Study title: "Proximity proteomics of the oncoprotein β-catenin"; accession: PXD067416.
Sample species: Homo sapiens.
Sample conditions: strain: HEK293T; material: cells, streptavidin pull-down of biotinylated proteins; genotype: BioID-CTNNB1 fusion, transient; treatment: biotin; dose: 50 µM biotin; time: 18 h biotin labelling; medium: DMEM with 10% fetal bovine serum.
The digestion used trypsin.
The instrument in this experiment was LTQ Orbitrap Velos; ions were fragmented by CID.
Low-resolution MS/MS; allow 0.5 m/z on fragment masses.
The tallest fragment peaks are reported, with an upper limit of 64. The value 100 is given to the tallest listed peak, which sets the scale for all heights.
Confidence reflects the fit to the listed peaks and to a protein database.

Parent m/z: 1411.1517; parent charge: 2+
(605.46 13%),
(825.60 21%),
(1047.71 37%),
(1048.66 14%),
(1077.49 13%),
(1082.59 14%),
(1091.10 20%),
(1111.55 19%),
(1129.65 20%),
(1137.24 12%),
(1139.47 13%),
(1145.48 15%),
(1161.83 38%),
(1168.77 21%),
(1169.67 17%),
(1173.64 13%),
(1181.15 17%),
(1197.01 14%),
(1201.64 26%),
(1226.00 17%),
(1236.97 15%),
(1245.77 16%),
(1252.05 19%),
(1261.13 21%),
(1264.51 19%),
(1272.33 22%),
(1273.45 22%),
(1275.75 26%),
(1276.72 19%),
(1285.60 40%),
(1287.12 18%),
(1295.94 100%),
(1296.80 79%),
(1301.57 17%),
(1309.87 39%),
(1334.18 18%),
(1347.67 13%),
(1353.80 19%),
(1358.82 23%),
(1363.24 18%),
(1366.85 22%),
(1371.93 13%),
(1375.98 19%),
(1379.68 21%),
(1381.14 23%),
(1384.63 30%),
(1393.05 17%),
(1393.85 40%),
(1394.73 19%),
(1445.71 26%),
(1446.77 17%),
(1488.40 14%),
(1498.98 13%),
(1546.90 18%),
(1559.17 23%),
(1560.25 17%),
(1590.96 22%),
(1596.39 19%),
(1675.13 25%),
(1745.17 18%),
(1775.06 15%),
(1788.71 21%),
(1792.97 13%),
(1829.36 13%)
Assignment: no reliable match
Precursor neutral mass: 2820.289 Da